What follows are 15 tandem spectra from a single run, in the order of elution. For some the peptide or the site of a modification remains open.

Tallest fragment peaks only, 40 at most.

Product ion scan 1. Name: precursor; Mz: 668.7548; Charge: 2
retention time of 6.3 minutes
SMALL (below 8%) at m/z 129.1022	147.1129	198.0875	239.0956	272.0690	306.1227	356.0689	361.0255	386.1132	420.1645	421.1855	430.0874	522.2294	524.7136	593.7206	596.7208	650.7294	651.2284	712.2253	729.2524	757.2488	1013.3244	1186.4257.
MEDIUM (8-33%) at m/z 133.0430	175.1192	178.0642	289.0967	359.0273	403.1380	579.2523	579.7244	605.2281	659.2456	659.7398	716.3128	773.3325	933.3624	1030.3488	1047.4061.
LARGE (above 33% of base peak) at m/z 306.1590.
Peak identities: {"y1": 175.1192, "y2": 306.1590, "y3": 421.1855, "y4": 522.2294, "y5": 579.2523, "y6": 716.3128, "y7": 773.3325, "y8": 933.3624, "y9": 1047.4061, "b2": 289.0967, "b3": 403.1380, "b6": 757.2488, "b9": 1030.3488, "y10-NH3++": 579.7244, "b2-NH3": 272.0690, "b3-NH3": 386.1132, "b9-NH3": 1013.3244, "a1": 133.0430, "a6": 729.2524, "p-H2O++": 659.2456, "p-NH3++": 659.7398}
Possible sequences:
  C[Carbamidomethyl]QNC[Carbamidomethyl]GHGTDMR at M+1 0.99
Molecular formula: C48H78N20O19S3
Calculated monoisotopic mass: 1334.4914 Da
Bond coverage: 9 of 10
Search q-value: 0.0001
Observed mass: 1335.495 Da (M+1 peak)

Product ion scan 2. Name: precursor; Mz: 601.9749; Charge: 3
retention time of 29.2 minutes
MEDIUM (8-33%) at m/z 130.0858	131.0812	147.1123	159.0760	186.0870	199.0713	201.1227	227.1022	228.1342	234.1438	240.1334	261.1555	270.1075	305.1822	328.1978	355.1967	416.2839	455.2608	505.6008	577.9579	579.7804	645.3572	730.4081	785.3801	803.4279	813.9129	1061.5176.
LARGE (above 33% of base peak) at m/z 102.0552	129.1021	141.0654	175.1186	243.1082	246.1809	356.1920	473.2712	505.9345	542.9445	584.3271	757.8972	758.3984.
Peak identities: {"y1": 147.1123, "y2": 234.1438, "y3": 305.1822, "y5": 473.2712, "y7": 730.4081, "y10": 1061.5176, "y14++": 757.8972, "y14+++": 505.6008, "b2": 159.0760, "y1-H2O": 129.1021, "y1-NH3": 130.0858, "y5-H2O": 455.2608, "y5-H2O++": 228.1342, "b2-H2O": 141.0654, "b3-H2O": 270.1075, "a2": 131.0812, "int PAA": 240.1334, "int PEK": 355.1967, "imm. E": 102.0552, "y14+++ isotope": 505.9345, "y14++ isotope": 758.3984}
Possible sequences:
  ASEPEKVEAMKEPAASK at M+2 0.99
Molecular formula: C76H128N20O28S
Calculated monoisotopic mass: 1800.8928 Da
Bond coverage: 8 of 16
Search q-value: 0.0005
Observed mass: 1802.903 Da (M+2 peak)

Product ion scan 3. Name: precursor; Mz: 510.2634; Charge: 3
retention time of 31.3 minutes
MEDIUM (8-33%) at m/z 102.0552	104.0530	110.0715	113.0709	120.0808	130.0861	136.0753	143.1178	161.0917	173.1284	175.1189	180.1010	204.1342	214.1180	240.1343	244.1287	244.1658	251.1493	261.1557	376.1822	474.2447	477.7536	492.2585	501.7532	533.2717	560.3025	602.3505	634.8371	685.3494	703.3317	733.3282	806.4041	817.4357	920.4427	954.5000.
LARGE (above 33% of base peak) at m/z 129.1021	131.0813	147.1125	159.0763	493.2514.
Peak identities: {"y1": 147.1125, "y2": 261.1557, "y2++": 131.0813, "y5": 560.3025, "y8": 817.4357, "y9": 954.5000, "y9++": 477.7536, "y12++": 634.8371, "b2": 159.0763, "y1-H2O": 129.1021, "y1-NH3": 130.0861, "y2-NH3": 244.1287, "y10-NH3++": 533.2717, "imm. E": 102.0552, "imm. H": 110.0715}
Possible sequences:
  ASTSVQHGSIGLENK at M+1 0.99
Molecular formula: C63H106N20O24
Calculated monoisotopic mass: 1526.7689 Da
Bond coverage: 7 of 14
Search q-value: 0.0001
Observed mass: 1527.768 Da (M+1 peak)

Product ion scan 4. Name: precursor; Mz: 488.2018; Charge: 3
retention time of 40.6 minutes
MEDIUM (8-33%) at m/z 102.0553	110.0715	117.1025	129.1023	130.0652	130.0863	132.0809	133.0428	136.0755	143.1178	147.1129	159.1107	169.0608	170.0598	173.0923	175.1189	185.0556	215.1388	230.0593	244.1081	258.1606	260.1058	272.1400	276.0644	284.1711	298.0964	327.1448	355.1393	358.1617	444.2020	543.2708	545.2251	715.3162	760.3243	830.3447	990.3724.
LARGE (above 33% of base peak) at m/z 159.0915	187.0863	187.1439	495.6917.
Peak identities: {"y1": 147.1129, "y2": 284.1711, "y3": 444.2020, "y4": 543.2708, "y4++": 272.1400, "y6": 715.3162, "y6++": 358.1617, "y7": 830.3447, "y8": 990.3724, "y8++": 495.6917, "y9++": 545.2251, "y1-H2O": 129.1023, "y1-NH3": 130.0863, "b2-H2O": 169.0608, "b3-H2O": 355.1393, "a1": 102.0553, "int GW": 244.1081, "int VC[Carbamidomethyl]": 260.1058, "int C[Carbamidomethyl]D": 276.0644, "int C[Carbamidomethyl]H": 298.0964, "imm. H": 110.0715, "imm. C(cam)": 133.0428, "imm. W": 159.0915}
Possible sequences:
  EGWVC[Carbamidomethyl]DGDVC[Carbamidomethyl]HK at M+1 0.99
Molecular formula: C60H88N18O21S2
Calculated monoisotopic mass: 1460.5813 Da
Bond coverage: 8 of 11
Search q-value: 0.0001
Observed mass: 1461.584 Da (M+1 peak)

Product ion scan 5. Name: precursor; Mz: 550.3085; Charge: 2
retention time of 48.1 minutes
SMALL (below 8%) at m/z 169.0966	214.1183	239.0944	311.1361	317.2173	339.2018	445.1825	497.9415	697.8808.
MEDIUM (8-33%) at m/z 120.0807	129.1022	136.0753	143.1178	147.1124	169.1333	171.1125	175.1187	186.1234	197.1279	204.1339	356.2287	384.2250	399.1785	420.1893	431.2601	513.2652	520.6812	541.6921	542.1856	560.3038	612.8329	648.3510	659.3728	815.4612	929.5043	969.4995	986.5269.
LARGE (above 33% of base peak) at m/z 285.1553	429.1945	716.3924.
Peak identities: {"y1": 147.1124, "y2": 204.1339, "y3": 317.2173, "y4": 431.2601, "y5": 560.3038, "y6": 659.3728, "y7": 716.3924, "y8": 815.4612, "y9": 929.5043, "y10": 986.5269, "b2": 171.1125, "b3": 285.1553, "b4": 384.2250, "y1-H2O": 129.1022, "y2-H2O": 186.1234, "y10-NH3": 969.4995, "a2": 143.1178, "a4": 356.2287, "int NV": 214.1183}
Possible sequences:
  IGNVGVENIGK 0.99
Molecular formula: C47H82N14O16
Calculated monoisotopic mass: 1098.6033 Da
Bond coverage: 10 of 10
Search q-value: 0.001
Observed mass: 1098.602 Da

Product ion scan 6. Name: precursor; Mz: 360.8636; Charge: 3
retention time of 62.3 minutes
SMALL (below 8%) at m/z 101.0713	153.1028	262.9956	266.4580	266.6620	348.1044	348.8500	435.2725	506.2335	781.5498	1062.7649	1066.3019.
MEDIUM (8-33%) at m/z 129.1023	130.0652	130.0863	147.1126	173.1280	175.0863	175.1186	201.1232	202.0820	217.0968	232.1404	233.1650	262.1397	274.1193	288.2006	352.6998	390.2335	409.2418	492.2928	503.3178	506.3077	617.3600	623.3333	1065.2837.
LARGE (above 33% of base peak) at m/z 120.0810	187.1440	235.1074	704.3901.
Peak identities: {"y1": 147.1126, "y2": 262.1397, "y3": 390.2335, "y4": 503.3178, "y5": 617.3600, "y6": 704.3901, "y6++": 352.6998, "y7++": 409.2418, "y1-H2O": 129.1023, "y1-NH3": 130.0863, "a2": 235.1074, "int LS-CO": 173.1280, "int LS": 201.1232, "int SN": 202.0820, "imm. F": 120.0810}
Possible sequences:
  DFLSNLKDK at M+1 0.99
Molecular formula: C48H78N12O16
Calculated monoisotopic mass: 1078.5659 Da
Bond coverage: 7 of 8
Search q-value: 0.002
Observed mass: 1079.569 Da (M+1 peak)

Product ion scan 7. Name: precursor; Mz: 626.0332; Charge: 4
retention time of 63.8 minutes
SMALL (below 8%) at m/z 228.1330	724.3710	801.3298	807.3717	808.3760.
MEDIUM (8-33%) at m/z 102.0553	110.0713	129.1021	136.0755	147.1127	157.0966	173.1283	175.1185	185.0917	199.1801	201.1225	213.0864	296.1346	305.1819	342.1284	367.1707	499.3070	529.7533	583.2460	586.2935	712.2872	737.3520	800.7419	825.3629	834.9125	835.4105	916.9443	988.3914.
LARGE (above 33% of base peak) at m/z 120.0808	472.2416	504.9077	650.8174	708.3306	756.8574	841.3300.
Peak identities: {"y1": 175.1185, "y4": 499.3070, "y8++": 472.2416, "y9++": 529.7533, "y10++": 586.2935, "y11++": 650.8174, "y12++": 708.3306, "y13++": 756.8574, "y13+++": 504.9077, "b3": 296.1346, "b4": 367.1707, "b6": 583.2460, "b7": 712.2872, "b8": 841.3300, "b9": 988.3914, "int PD-CO": 185.0917, "int PD": 213.0864, "int PDE": 342.1284, "imm. E": 102.0553, "imm. H": 110.0713, "imm. F": 120.0808}
Possible sequences:
  ASHATDEEFPDEIDTPMDRPAR at M+1 0.99
Molecular formula: C104H158N30O40S
Calculated monoisotopic mass: 2499.0972 Da
Bond coverage: 13 of 21
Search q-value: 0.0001
Observed mass: 2500.104 Da (M+1 peak)

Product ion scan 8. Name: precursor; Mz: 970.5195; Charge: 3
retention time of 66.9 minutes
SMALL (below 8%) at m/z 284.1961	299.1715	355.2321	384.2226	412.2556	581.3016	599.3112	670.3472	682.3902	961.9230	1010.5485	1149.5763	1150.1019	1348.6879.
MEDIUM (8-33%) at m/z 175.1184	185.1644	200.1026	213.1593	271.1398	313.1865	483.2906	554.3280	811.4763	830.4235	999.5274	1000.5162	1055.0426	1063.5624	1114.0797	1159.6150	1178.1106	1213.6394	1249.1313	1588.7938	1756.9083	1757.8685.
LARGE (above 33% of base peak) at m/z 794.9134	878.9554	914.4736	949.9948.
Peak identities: {"y1": 175.1184, "y9": 811.4763, "y12": 1159.6150, "y17": 1588.7938, "y17++": 794.9134, "y18++": 830.4235, "y19": 1756.9083, "y19++": 878.9554, "y20++": 914.4736, "y21++": 949.9948, "y22++": 999.5274, "y23++": 1063.5624, "y24++": 1114.0797, "y26++": 1178.1106, "y27++": 1213.6394, "y28++": 1249.1313, "y30++": 1348.6879, "b2": 213.1593, "b3": 284.1961, "b4": 412.2556, "b5": 483.2906, "b6": 554.3280, "b8": 682.3902, "b11": 1010.5485, "y23-NH3++": 1055.0426, "a2": 185.1644, "int AQ": 200.1026, "int AQA": 271.1398, "int QVA": 299.1715, "int LAQ": 313.1865, "int LAQA": 384.2226}
Possible sequences:
  VLAQAAGATQVAAPAPGSTSPNHPGAAAGLVR at M+1 0.99
Molecular formula: C125H206N40O40
Calculated monoisotopic mass: 2907.5315 Da
Bond coverage: 16 of 31
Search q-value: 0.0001
Observed mass: 2908.537 Da (M+1 peak)

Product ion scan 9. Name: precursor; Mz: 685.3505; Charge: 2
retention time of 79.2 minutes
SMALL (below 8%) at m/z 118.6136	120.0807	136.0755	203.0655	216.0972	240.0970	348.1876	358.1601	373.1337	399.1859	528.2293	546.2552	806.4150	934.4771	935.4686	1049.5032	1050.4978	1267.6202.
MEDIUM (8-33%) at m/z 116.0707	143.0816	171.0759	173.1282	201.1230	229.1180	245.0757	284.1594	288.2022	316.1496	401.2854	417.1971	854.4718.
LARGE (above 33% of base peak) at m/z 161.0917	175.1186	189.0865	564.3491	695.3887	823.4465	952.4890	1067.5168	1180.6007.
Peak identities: {"y1": 175.1186, "y2": 288.2022, "y3": 401.2854, "y4": 564.3491, "y5": 695.3887, "y6": 823.4465, "y7": 952.4890, "y8": 1067.5168, "y9": 1180.6007, "y10": 1267.6202, "b2": 189.0865, "b4": 417.1971, "y6-NH3": 806.4150, "y7-H2O": 934.4771, "y7-NH3": 935.4686, "y8-H2O": 1049.5032, "y8-NH3": 1050.4978, "b2-H2O": 171.0759, "b3-H2O": 284.1594, "b4-H2O": 399.1859, "b5-H2O": 528.2293, "a2": 161.0917, "int SL-CO": 173.1282, "int SL": 201.1230, "int LD": 229.1180, "int DE": 245.0757, "int SLD": 316.1496, "int LDE": 358.1601, "int DEQ": 373.1337, "imm. Y": 136.0755}
Possible sequences:
  TSLDEQMYLLR at M+1 0.90
Molecular formula: C59H97N15O20S
Calculated monoisotopic mass: 1367.6755 Da
Bond coverage: 10 of 10
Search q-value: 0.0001
Observed mass: 1368.686 Da (M+1 peak)

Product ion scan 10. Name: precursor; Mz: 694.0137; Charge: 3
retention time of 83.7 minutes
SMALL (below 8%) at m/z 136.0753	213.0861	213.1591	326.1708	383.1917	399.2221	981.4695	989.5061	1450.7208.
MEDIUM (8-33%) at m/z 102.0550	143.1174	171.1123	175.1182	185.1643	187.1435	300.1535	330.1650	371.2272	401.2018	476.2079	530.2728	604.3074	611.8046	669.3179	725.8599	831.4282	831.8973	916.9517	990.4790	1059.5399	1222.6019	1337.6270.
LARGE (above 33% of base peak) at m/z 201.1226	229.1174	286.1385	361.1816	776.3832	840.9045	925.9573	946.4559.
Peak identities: {"y1": 175.1182, "y3": 361.1816, "y4": 476.2079, "y5": 604.3074, "y7": 831.4282, "y8": 946.4559, "y9": 1059.5399, "y9++": 530.2728, "y10": 1222.6019, "y10++": 611.8046, "y11": 1337.6270, "y11++": 669.3179, "y12": 1450.7208, "y12++": 725.8599, "y13++": 776.3832, "y14++": 840.9045, "y16++": 925.9573, "y17++": 990.4790, "b2": 229.1174, "b3": 286.1385, "b4": 399.2221, "y14-H2O++": 831.8973, "y16-H2O++": 916.9517, "y17-H2O++": 981.4695, "a2": 201.1226, "a4": 371.2272, "int GL-CO": 143.1174, "int GL": 171.1123, "int EGL": 300.1535, "int TLD": 330.1650, "int GLET": 401.2018, "imm. E": 102.0550, "imm. Y": 136.0753}
Possible sequences:
  VEGLETLDYLDNLKDGER at M+1 0.99
Molecular formula: C89H143N23O34
Calculated monoisotopic mass: 2078.0168 Da
Bond coverage: 15 of 17
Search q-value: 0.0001
Observed mass: 2079.019 Da (M+1 peak)

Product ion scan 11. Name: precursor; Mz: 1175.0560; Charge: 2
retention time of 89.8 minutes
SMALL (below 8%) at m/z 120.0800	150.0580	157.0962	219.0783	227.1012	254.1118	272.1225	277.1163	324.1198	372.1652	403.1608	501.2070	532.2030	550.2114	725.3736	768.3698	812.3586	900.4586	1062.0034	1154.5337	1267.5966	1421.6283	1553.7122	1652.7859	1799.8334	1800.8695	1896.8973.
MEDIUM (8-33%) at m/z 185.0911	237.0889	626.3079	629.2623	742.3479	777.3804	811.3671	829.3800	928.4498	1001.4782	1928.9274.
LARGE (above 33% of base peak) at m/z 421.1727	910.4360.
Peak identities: {"y1": 150.0580, "y2": 237.0889, "y3": 324.1198, "y4": 421.1727, "y5": 550.2114, "b3": 372.1652, "b4": 501.2070, "b5": 629.2623, "b6": 742.3479, "b7": 829.3800, "b8": 928.4498, "b10": 1154.5337, "b14++": 777.3804, "b17": 1928.9274, "y2-H2O": 219.0783, "y4-H2O": 403.1608, "y5-H2O": 532.2030, "b7-H2O": 811.3671, "b7-NH3": 812.3586, "b8-H2O": 910.4360, "b14-H2O++": 768.3698, "a8": 900.4586, "int PS-CO": 157.0962, "int PS": 185.0911, "int PE": 227.1012, "int PSS-H2O": 254.1118, "int PSS": 272.1225, "int FE": 277.1163, "int PEITNA": 626.3079, "imm. F": 120.0800}
Possible sequences:
  AYHEQLSVPEITNAVFEPSSM 0.99
Molecular formula: C104H157N25O35S
Calculated monoisotopic mass: 2348.0995 Da
Bond coverage: 13 of 20
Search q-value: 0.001
Observed mass: 2348.097 Da

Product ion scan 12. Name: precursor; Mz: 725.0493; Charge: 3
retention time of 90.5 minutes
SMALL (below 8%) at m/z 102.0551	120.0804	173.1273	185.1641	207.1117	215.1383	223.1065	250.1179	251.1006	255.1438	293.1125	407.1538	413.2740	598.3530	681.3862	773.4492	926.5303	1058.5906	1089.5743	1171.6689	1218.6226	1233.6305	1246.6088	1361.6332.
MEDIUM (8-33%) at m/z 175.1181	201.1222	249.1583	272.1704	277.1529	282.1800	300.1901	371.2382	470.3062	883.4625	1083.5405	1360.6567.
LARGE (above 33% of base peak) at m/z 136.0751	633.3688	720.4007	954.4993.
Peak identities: {"y1": 175.1181, "y2": 272.1704, "y3": 371.2382, "y5": 633.3688, "y6": 720.4007, "y7": 883.4625, "y8": 954.4993, "y9": 1083.5405, "y10": 1246.6088, "y11": 1360.6567, "b2": 201.1222, "b3": 300.1901, "b4": 413.2740, "b6": 598.3530, "b9": 926.5303, "b11": 1218.6226, "y2-NH3": 255.1438, "b3-H2O": 282.1800, "b7-H2O": 681.3862, "a2": 173.1273, "int TI": 215.1383, "int YS-CO": 223.1065, "int YS": 251.1006, "int YE": 293.1125, "int NYE": 407.1538, "imm. E": 102.0551, "imm. Y": 136.0751}
Possible sequences:
  LSVLGQTINYEAYSYVVPR at M+1 0.99
Molecular formula: C100H154N24O30
Calculated monoisotopic mass: 2171.1263 Da
Bond coverage: 14 of 18
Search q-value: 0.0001
Observed mass: 2172.126 Da (M+1 peak)

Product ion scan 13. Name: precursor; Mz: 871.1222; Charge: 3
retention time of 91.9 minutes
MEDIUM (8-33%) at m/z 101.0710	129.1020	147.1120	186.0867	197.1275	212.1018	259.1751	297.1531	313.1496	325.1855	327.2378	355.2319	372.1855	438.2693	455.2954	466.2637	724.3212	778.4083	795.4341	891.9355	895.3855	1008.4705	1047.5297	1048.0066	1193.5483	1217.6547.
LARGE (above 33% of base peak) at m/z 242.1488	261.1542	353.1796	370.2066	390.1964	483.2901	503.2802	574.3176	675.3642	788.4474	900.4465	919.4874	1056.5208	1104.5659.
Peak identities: {"y1": 147.1120, "y2": 261.1542, "y3": 390.1964, "y4": 503.2802, "y5": 574.3176, "y6": 675.3642, "y7": 788.4474, "y8": 919.4874, "y10": 1104.5659, "y11": 1217.6547, "b3": 242.1488, "b4": 370.2066, "b5": 483.2901, "b8": 795.4341, "y1-H2O": 129.1020, "y3-H2O": 372.1855, "b4-NH3": 353.1796, "b5-NH3": 466.2637, "b8-NH3": 778.4083, "a2": 101.0710, "a5": 455.2954, "int GQ": 186.0867, "int PN": 212.1018, "int PNT": 313.1496, "int LPN": 325.1855, "int IQL": 355.2319}
Possible sequences:
  GAIQLPNTP[Oxidation]AQDGNLGQMITAIENK at M+1 0.80
  GAIQLP[Oxidation]NTPAQDGNLGQMITAIENK at M+1 0.10
Observed mass: 2610.345 Da (M+1 peak)

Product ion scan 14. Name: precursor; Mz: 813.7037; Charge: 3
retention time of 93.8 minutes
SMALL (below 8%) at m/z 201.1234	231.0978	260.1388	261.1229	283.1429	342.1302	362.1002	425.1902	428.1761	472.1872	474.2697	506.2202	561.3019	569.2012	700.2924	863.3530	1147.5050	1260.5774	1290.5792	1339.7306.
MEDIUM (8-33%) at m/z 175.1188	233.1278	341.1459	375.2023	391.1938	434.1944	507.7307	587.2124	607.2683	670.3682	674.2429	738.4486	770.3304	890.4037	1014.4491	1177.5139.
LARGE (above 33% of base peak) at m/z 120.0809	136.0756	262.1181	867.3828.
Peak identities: {"y1": 175.1188, "y3": 391.1938, "y4": 506.2202, "y5": 607.2683, "y6": 770.3304, "y7": 867.3828, "y7++": 434.1944, "y8": 1014.4491, "y8++": 507.7307, "y9": 1177.5139, "b2": 262.1181, "b3": 375.2023, "b4": 474.2697, "b5": 561.3019, "b11": 1147.5050, "y7-H2O++": 425.1902, "int PY-CO": 233.1278, "int PY": 261.1229, "int PGAD": 341.1459, "int DMD": 362.1002, "int PGADM": 472.1872, "int PGADMD": 587.2124, "imm. F": 120.0809, "imm. Y": 136.0756}
Possible sequences:
  FNIVSPGADMDIYFPYTDTDR at M+2 0.99
Molecular formula: C110H157N25O36S
Calculated monoisotopic mass: 2436.0944 Da
Bond coverage: 13 of 20
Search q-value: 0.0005
Observed mass: 2438.089 Da (M+2 peak)

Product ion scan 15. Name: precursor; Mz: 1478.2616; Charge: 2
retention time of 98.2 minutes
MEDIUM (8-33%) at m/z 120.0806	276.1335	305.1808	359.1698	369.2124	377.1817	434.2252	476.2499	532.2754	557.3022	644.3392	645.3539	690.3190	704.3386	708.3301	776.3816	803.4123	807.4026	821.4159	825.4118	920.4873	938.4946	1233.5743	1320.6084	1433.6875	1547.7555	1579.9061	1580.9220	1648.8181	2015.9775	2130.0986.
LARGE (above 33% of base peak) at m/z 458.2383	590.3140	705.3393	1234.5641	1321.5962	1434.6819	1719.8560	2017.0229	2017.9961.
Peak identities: {"y3": 305.1808, "y4": 434.2252, "y6": 590.3140, "y7": 705.3393, "y8": 776.3816, "y12": 1234.5641, "y13": 1321.5962, "y14": 1434.6819, "y15": 1547.7555, "y16": 1648.8181, "y17": 1719.8560, "y20": 2017.0229, "y21": 2130.0986, "b2": 276.1335, "b3": 377.1817, "b4": 476.2499, "b7": 825.4118, "b8": 938.4946, "b3-H2O": 359.1698, "b4-H2O": 458.2383, "b5-H2O": 557.3022, "b6-H2O": 644.3392, "b7-H2O": 807.4026, "b8-H2O": 920.4873, "int PTVA": 369.2124, "imm. F": 120.0806}
Possible sequences:
  FQTVVSYLPTVATILSPETMAN[Deamidated]GVETGK at M+1 0.90
Molecular formula: C132H212N30O44S
Calculated monoisotopic mass: 2953.4994 Da
Bond coverage: 16 of 27
Observed mass: 2954.509 Da (M+1 peak)

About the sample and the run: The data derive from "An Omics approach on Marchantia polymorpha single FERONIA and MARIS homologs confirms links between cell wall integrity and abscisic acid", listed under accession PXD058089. Sample source (organism): Marchantia polymorpha. Experimental condition: run type: fraction series; material: thallus with rhizoids; pooled conditions: Tak-1, Tak-2, Mpfer-1, Mpmri-1; extract: strong cation exchange fractionation; fraction: SCX fraction 7. For digestion, trypsin was used. For these measurements the instrument was Q Exactive Plus and fragmentation was done by HCD.